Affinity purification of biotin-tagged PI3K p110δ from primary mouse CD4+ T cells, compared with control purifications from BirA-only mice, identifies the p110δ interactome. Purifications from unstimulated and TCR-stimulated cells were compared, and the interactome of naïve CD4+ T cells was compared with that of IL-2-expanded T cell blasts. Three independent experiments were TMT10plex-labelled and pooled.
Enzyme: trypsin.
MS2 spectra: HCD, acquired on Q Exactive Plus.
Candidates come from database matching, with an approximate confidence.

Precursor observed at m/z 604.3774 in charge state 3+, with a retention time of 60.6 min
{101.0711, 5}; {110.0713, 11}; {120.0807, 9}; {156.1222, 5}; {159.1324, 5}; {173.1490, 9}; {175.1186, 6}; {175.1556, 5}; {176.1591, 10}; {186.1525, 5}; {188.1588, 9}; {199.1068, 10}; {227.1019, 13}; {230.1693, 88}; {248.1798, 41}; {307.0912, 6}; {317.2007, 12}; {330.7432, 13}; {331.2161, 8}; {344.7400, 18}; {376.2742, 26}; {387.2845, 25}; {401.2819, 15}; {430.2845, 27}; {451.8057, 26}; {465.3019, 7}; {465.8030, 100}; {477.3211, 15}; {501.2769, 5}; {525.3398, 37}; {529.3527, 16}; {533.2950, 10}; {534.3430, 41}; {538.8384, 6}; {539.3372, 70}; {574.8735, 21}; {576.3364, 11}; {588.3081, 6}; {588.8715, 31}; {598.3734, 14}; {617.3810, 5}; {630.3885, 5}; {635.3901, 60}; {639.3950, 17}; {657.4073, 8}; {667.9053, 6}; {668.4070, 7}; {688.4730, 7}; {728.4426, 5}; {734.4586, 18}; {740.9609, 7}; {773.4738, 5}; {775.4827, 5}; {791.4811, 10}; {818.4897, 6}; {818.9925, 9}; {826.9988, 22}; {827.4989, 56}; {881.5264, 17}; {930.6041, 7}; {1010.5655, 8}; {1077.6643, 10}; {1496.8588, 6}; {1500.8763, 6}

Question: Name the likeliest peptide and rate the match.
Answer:
#1 (tmt)-TK(tmt)IEFVTGTK(tmt) (0.99)

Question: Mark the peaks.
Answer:
120.08: immonium F
230.17: intact tag
331.22: b1
344.74: b2++
376.27: y1
401.28: b3++
465.80: b4++
477.32: y2
534.34: y3
539.34: b5++
588.87: b6++
598.37: prec-H2O+++
617.38: y4-H2O
630.39: b7-H2O++
635.39: y4
639.40: b7++
667.91: b8++
668.41: b8++ 13C
688.47: b2
734.46: y5
740.96: y9++
881.53: y6
930.60: b4
1010.57: y7
1077.66: b5